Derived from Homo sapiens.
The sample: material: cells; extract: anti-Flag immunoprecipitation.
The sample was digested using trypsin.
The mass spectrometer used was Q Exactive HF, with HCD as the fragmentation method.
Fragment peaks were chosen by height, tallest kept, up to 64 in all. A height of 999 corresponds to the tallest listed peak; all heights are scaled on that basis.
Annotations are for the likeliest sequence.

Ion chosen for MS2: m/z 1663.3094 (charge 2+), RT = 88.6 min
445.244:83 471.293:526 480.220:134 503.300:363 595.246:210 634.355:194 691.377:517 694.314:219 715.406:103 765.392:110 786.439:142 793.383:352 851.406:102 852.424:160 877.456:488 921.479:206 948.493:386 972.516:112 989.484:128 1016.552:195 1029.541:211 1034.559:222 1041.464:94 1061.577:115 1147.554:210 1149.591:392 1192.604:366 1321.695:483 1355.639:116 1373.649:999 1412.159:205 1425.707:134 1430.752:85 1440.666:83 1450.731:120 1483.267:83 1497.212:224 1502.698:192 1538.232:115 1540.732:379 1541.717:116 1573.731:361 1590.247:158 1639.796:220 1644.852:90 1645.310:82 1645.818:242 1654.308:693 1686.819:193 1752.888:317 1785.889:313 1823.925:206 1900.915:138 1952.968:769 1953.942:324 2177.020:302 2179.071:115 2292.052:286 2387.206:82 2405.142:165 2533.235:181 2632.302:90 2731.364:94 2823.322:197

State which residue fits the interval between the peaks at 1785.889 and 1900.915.
Subtraction gives 115.026, which matches the residue mass of aspartate (D) (115.027).

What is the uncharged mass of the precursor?
Mass (neutral) 3324.604 Da, computed as (m/z − 1.00728) × 2.

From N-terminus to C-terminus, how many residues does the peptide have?
The peptide has 29 residues.

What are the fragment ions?
y4: 503.30
y6: 765.39
y7: 852.42
y8: 989.48
y10: 1147.55
y12: 1373.65
y13: 1502.70
y14: 1573.73
y15: 1686.82
y16: 1785.89
y17: 1900.92
y19: 2177.02
y20: 2292.05
y21: 2405.14
y22: 2533.24
y23: 2632.30
y24: 2731.36
y27 2+: 1538.23
b4: 480.22
b5: 595.25
b6: 694.31
b7: 793.38
b8: 921.48
b9: 1034.56
b10: 1149.59
b12: 1425.71
b13: 1540.73
b14: 1639.80
b15: 1752.89
b16: 1823.93
b17: 1952.97
b19: 2179.07
b25: 2823.32
b25 2+: 1412.16
b26 2+: 1440.67
b27 2+: 1497.21
b28 2+: 1590.25
y12-H2O: 1355.64
b9-H2O: 1016.55
p-H2O 2+: 1654.31

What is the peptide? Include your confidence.
HLNDDVVKIDFEDVIAEPEGTHSFDGIWK
Chance of being right: 0.99
Competing matches: none found

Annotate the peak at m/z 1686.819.
m/z 1686.819 represents y15, namely the last 15 residues (IAEPEGTHSFDGIWK), charge 1+.

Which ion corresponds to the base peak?
The ion y12 gives the peak at m/z 1373.649; it corresponds to the last 12 residues (PEGTHSFDGIWK), charge 1+.

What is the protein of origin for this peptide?
Caveolin-1 (CAV1, Q03135), residues 58 to 86.